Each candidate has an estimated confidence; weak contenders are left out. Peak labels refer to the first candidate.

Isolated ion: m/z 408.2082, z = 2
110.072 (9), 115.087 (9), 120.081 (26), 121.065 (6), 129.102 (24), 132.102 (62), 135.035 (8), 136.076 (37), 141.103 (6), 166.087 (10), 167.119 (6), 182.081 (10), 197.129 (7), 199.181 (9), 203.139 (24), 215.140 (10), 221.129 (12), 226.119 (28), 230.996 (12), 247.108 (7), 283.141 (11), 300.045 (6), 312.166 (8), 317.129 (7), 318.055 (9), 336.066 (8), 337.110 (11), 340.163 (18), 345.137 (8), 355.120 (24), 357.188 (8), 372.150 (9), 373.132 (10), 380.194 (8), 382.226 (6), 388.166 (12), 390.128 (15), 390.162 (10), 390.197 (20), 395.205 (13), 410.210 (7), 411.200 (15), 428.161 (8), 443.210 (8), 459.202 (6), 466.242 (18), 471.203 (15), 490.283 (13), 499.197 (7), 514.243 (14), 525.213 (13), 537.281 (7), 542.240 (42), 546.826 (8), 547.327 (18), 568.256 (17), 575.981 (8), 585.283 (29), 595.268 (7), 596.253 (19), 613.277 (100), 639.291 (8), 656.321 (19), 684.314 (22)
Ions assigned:
* 132.10 = y1+
* 203.14 = y2+
* 312.17 = a3+
* 340.16 = b3+
* 411.20 = b4+
* 514.24 = a5+
* 525.21 = b5-NH3+
* 542.24 = b5+
* 585.28 = a6+
* 595.27 = b6-H2O+
* 596.25 = b6-NH3+
* 613.28 = b6+
* 656.32 = a7+
* 684.31 = b7+
Leading candidate: NPQAMAAL (prob. 0.80)
Precursor neutral mass: 814.402 Da

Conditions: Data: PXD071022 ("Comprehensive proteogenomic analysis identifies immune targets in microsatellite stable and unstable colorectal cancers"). This sample is of Homo sapiens origin. The sample: material: primary tumor tissue (colon); clinical group: mucinous adenocarcinoma; extract: HLA class I peptides (W6/32 immunoprecipitation). Which protease was used? None; the peptides were measured undigested. Spectrometer: Orbitrap Ascend.